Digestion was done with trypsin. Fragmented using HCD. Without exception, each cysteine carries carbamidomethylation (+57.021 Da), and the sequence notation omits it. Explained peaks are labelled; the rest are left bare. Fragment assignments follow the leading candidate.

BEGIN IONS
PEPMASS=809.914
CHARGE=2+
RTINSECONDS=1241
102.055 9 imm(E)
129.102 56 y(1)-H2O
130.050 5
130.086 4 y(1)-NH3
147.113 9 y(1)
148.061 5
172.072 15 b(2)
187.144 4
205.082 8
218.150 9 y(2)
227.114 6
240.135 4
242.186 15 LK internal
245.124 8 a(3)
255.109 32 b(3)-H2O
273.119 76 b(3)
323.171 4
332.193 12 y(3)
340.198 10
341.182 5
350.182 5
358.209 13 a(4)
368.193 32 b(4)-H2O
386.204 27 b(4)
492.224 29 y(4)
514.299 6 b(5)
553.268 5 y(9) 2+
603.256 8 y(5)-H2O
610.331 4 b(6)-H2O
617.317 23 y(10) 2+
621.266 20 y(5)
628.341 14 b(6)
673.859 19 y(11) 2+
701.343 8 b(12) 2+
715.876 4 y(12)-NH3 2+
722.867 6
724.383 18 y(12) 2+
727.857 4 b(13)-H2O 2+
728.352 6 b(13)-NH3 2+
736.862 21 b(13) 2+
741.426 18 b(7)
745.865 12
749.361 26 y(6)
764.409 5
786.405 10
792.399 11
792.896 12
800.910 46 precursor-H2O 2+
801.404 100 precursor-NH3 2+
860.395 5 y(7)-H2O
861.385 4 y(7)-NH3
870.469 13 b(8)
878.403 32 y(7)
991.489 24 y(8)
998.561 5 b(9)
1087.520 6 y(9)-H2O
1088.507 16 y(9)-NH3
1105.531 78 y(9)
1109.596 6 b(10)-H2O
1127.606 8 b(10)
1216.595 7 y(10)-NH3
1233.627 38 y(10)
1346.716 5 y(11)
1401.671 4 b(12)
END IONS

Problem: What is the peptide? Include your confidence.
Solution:
1. GNTLKNIEKECNAK (0.99)

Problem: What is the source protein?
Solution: Splicing factor 1 (SF1, Q15637), residues 161 to 174.

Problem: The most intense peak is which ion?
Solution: The ion precursor-NH3 2+ accounts for m/z 801.404: the whole peptide after loss of ammonia.